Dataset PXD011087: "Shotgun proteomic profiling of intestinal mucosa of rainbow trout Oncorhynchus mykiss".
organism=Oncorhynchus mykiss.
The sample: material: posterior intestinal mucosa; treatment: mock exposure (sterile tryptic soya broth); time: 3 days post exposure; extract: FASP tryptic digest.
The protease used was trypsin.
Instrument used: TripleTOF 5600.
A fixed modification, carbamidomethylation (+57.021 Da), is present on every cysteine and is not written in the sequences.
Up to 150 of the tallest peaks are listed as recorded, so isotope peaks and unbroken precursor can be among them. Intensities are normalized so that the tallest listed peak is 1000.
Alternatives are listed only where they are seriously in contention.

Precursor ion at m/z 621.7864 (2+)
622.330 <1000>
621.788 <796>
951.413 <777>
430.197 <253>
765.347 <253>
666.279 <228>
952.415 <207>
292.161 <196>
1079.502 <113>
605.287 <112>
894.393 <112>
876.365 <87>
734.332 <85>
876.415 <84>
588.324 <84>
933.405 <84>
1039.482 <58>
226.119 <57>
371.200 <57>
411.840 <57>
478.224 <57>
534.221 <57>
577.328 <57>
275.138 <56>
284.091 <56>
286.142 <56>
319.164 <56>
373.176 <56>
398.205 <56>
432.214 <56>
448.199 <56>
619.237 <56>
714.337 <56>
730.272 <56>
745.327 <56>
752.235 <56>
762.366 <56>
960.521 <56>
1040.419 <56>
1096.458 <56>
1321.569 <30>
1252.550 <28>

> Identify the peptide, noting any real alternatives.
YKGEVSMEDGK
Conf.: confident, 99%
Other possibilities: none

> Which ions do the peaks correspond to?
- 275.138: b2-NH3
- 286.142: int. GEV
- 292.161: b2
- 319.164: y3
- 430.197: y4-H2O
- 448.199: y4
- 478.224: b4
- 621.788: prec^2
- 666.279: y6
- 765.347: y7
- 876.365: y8-H2O
- 894.393: y8
- 933.405: y9-H2O
- 951.413: y9
- 952.415: y9+i
- 1079.502: y10
- 1096.458: b10